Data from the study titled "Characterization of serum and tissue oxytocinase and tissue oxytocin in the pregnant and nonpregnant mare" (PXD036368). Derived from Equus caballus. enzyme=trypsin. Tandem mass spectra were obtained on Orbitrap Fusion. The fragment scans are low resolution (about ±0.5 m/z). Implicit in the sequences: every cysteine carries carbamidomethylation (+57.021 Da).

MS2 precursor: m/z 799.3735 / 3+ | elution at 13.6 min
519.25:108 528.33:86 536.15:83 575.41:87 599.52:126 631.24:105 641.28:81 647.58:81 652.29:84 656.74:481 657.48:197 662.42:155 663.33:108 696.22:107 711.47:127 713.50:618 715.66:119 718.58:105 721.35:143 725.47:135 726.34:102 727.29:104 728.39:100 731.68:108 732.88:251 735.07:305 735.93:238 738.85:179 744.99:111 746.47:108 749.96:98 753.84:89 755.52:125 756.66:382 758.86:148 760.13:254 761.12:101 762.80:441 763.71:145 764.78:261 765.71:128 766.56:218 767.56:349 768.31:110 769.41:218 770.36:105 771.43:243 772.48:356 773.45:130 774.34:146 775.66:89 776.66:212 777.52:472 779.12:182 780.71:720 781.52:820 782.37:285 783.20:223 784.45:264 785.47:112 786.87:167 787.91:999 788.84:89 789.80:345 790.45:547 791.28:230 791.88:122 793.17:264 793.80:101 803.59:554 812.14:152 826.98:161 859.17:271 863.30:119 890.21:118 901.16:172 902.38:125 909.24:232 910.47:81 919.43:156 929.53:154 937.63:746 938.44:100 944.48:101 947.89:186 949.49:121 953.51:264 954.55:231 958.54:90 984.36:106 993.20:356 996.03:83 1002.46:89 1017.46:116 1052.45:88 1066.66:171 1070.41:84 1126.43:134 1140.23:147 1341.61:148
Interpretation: EAGHQGPLHQCDIYQSTQAGAK (firm, 99%)
Modified residues: only the fixed ones
Calculated mass: 2395.0975 Da
Mass error: +0.5 ppm
Bonds covered: 9 of 21
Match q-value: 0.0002
Precursor neutral mass: 2395.099 Da
Matched peaks: y6 at 575.41, y7 at 662.42, y9 at 953.51, y10 at 1066.66, y12 at 1341.61, y13^2+ at 735.07, y16^2+ at 909.24, y17^2+ at 937.63, y21^3+ at 756.66, b8-H2O or y8-H2O at 772.48, y8 or b8 at 790.45